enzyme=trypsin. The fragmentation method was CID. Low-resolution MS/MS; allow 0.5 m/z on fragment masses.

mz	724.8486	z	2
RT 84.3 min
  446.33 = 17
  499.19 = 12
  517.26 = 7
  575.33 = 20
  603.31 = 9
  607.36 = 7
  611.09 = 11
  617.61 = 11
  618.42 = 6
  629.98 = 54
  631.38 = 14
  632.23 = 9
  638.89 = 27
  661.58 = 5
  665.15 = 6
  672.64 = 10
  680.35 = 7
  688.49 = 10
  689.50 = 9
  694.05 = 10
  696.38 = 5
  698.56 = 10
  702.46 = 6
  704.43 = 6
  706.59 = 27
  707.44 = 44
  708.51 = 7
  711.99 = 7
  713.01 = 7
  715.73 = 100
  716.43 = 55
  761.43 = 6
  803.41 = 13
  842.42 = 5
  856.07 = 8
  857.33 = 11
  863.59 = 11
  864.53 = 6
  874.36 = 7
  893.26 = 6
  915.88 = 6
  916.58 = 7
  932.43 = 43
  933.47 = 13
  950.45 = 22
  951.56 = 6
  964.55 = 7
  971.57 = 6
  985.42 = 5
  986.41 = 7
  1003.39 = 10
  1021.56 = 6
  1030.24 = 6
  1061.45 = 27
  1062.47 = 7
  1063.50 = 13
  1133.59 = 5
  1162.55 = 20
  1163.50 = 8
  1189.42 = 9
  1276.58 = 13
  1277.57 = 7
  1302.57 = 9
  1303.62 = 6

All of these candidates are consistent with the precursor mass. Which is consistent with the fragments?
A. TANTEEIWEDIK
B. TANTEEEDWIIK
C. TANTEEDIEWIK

TANTEEDIEWIK, choice C.

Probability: 99%
What each peak is: 715.73: precursor-H2O++; 629.98: y10-H2O++; 932.43: y7+; 1061.45: y8+; 638.89: y10++; 575.33: y4+; 1162.55: y9+; 446.33: y3+; 933.47: y7+ isotope; 1276.58: y10+; 803.41: y6+; 499.19: b5-H2O+; 857.33: b8-NH3+; 1003.39: b9+; 688.49: y5+; 1302.57: b11+; 1189.42: b10+; 1163.50: y9+ isotope; 1277.57: y10+ isotope; 986.41: b9-NH3+; 874.36: b8+; 517.26: b5+; 1062.47: y8+ isotope; 1303.62: b11+ isotope; 985.42: b9-H2O+